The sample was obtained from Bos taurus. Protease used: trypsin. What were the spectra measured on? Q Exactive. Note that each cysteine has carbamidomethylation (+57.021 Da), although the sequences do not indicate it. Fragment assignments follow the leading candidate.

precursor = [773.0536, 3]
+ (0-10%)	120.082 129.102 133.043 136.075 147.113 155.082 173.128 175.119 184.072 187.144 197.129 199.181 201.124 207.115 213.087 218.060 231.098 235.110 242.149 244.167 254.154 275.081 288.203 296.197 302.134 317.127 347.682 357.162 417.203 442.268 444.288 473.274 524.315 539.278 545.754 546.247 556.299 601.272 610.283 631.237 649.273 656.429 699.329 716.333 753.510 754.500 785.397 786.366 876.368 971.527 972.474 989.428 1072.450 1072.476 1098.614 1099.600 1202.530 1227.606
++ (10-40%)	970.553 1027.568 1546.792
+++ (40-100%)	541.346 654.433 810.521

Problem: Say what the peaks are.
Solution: [(175.119, "y1"), (288.203, "y2"), (444.288, "y4"), (541.346, "y5"), (654.433, "y6"), (753.510, "y7"), (810.521, "y8"), (970.553, "y9"), (1027.568, "y10"), (1098.614, "y11"), (201.124, "b2"), (442.268, "b4"), (556.299, "b5"), (716.333, "b6"), (876.368, "b7"), (524.315, "y5-NH3"), (296.197, "b3-H2O"), (539.278, "b5-NH3"), (1072.476, "b9-H2O"), (1202.530, "b10-NH3"), (173.128, "a2"), (155.082, "PG internal"), (213.087, "TE-H2O internal"), (218.060, "GC internal"), (231.098, "TE internal"), (242.149, "LQ internal"), (275.081, "NC internal"), (302.134, "TEA internal"), (317.127, "CGV internal"), (133.043, "immonium C(cam)")]

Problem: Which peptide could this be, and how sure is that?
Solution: LSLQNCCLTEAGCGVLPGVLR
Est. probability: 99%

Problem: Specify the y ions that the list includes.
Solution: y1, y2, y4, y5, y6, y7, y8, y9, y10 and y11.

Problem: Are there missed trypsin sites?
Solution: No, none.